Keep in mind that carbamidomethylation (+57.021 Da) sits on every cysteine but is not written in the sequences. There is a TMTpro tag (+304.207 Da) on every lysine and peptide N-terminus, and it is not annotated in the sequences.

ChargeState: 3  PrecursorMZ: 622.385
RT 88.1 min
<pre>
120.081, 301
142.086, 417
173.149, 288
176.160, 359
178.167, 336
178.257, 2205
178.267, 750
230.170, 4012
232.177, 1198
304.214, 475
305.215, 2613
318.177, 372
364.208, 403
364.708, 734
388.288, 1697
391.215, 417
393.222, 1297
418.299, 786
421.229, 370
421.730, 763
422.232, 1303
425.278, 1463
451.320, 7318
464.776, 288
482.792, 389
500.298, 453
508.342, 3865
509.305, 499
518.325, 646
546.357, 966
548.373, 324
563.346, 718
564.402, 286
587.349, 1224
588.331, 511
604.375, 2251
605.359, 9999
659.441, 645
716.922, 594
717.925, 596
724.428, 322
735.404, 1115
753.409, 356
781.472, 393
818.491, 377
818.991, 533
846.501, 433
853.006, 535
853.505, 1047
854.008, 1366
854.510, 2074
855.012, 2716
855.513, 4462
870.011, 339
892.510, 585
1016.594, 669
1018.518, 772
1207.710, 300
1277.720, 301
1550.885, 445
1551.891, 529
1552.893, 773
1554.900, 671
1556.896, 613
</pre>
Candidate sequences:
1) LQLLEDLERK	very strong
Elemental formula: C71[13C]14H147N17[15N]4O24 | Monoisotopic mass: 1864.1279 Da | Bond coverage: 7 of 9 | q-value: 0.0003 | Species: Mus musculus | Neutral mass: 1864.133 Da
Labelled peaks:
451.320,y1 +K
304.214,y2^2 +R
425.278,y4^2 +LE
482.792,y5^2 +D
724.428,y9^2
418.299,b1 +L
546.357,b2 +Q
659.441,b3 +L
1016.594,b6 +LED
305.215,tag ion

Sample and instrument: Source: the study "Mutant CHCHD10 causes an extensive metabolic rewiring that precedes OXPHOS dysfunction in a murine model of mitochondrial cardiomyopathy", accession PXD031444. This sample is of Mus musculus origin. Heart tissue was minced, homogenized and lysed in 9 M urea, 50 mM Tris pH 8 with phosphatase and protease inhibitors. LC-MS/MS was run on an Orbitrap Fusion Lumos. Experimental condition: material: heart. Digestion: trypsin. Mass spectrometer Orbitrap Fusion Lumos, fragmentation HCD.